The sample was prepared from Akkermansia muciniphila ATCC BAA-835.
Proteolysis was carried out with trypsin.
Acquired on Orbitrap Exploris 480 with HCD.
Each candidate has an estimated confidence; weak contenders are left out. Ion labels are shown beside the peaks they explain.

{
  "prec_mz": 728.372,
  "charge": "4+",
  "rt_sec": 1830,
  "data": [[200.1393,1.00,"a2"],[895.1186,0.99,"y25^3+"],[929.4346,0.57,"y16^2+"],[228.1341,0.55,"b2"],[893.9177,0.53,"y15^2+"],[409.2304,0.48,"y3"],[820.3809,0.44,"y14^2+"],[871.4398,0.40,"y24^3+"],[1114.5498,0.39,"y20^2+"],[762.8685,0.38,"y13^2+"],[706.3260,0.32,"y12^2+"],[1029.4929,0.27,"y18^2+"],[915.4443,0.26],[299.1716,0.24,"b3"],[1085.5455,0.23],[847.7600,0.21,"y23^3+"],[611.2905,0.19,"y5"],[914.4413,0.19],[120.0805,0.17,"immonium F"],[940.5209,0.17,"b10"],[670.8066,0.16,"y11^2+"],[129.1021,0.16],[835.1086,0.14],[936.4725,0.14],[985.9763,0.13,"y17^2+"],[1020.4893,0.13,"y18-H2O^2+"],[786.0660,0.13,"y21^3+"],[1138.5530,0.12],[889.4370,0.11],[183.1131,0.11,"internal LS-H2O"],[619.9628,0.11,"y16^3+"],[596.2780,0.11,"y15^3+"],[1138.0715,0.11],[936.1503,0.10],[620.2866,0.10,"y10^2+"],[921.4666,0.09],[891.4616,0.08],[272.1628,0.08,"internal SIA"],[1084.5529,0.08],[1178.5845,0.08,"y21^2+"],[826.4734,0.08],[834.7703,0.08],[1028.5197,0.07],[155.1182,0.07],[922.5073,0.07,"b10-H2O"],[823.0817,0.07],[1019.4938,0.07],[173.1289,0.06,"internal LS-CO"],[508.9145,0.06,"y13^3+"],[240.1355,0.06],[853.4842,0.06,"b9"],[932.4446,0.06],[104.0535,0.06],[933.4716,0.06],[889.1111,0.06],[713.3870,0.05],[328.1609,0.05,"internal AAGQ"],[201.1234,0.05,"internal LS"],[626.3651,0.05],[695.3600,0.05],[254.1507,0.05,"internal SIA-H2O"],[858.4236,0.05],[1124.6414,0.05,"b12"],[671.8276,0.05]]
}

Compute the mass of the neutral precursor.
2909.459 Da, i.e. (m/z − 1.00728) × 4.

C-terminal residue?
Arginine, written R.

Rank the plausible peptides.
{"NLAAGQKGLSIAFDLATHRGYDSDHPR": "confident, 99%"}

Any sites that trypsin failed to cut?
Yes, 2; the enzyme did not cut after K7 and R19.

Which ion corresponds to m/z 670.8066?
The identity of the m/z 670.8066 peak is y11^2+: the last 11 residues (THRGYDSDHPR), charge 2+.